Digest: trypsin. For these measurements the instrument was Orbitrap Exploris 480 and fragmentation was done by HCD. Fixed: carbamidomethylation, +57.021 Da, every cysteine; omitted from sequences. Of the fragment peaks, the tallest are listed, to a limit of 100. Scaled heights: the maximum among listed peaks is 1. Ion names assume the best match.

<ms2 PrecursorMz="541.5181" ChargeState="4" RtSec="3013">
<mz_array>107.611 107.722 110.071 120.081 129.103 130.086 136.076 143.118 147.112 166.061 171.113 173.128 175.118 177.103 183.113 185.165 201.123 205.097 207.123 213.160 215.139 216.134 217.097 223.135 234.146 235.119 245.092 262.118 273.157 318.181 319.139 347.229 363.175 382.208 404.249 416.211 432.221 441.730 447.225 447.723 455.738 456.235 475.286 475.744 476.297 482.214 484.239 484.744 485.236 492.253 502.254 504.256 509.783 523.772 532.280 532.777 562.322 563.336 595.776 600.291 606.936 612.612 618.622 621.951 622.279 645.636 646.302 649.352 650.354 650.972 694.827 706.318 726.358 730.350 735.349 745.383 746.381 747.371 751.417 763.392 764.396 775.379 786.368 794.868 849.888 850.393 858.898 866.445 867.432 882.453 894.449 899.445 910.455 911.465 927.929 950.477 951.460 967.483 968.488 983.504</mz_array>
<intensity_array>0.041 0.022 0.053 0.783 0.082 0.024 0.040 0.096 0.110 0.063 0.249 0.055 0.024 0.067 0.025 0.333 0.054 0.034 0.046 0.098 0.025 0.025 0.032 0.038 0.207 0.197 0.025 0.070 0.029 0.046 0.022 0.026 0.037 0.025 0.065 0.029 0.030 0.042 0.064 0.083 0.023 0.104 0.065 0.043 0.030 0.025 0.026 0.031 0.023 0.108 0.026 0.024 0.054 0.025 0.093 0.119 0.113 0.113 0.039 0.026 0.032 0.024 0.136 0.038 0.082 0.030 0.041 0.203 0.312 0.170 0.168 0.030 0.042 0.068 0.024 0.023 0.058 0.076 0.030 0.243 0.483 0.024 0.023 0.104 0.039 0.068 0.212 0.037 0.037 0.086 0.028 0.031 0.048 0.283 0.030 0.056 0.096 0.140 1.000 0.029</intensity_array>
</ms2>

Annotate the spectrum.
y1 +R at 175.118, y3(2+) +RN at 223.135, y7(2+) at 482.214, y9(2+) +NI at 595.776, y10(2+) +T at 646.302, y11(2+) +P at 694.827, y12(2+) +A at 730.350, y13(2+) +E at 794.868, y14(2+) +Q at 858.898, y15(3+) +H at 618.622, y16(3+) +P at 650.972, b2 +LV at 213.160, y5-NH3 at 600.291, y6-NH3 at 786.368, y14-H2O(2+) at 849.888, y14-NH3(2+) at 850.393, a2 at 185.165, imm(H) at 110.071

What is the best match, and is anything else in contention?
LVPHQEAPTNICWGDRNR
P(correct): 0.99
Likely also present: IGFNSSAGISK, charge 2, m/z 540.79; its peaks: y1 at 147.112, b2 at 171.113, y2 at 234.146, b3 at 318.181, y3 at 347.229, y4 at 404.249, b4 at 432.221, y5 at 475.286, y6 at 562.322, y7 at 649.352, y8 at 763.392, y10 at 967.483